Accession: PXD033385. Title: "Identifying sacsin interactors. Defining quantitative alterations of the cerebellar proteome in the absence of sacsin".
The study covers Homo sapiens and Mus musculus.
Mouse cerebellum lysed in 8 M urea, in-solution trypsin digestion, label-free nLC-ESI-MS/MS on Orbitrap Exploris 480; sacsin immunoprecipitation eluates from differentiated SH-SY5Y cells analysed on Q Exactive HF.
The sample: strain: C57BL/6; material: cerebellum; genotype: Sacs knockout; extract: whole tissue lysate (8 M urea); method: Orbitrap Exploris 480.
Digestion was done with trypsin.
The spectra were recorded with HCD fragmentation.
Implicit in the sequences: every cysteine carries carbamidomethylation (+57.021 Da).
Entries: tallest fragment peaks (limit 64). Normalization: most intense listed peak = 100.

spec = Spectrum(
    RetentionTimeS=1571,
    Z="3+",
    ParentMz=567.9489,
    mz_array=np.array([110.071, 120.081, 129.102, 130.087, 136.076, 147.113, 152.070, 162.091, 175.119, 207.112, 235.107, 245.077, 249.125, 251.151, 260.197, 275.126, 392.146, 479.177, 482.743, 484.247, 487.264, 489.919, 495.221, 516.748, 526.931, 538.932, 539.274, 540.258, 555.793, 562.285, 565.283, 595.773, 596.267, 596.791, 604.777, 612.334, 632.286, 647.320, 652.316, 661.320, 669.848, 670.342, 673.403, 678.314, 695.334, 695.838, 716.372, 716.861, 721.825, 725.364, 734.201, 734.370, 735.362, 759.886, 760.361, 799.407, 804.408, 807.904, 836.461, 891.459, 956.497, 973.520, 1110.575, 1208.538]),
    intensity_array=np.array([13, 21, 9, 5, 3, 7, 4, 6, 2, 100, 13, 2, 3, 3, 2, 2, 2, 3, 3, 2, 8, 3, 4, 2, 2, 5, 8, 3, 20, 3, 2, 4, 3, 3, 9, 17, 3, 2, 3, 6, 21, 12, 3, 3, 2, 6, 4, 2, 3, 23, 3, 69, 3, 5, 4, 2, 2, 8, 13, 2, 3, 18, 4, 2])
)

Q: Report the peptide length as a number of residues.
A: The peptide has 13 residues.

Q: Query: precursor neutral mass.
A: The value is 1700.825 Da, the product of (m/z − 1.00728) and 3.

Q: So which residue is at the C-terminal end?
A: K, that is, lysine.

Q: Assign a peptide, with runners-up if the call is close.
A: SFEDIHHYREQIK, 99%

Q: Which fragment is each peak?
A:
a2 207.112
y11++ 734.370
y11-H2O++ 725.364
immonium F 120.081
y10++ 669.848
y8++ 555.793
y7 973.520
y9++ 612.334
immonium H 110.071
b2 235.107
y6 836.461
y1-H2O 129.102
y7++ 487.264
y12++ 807.904
y1 147.113
y1-NH3 130.087
int(EDIH) 495.221
y8 1110.575
b11++ 721.825
y5 673.403
y7-NH3 956.497
immonium Y 136.076
y11+++ 489.919
int(IH) 251.151
b4 479.177
int(ED) 245.077
int(FED) 392.146
y2 260.197
int(HH) 275.126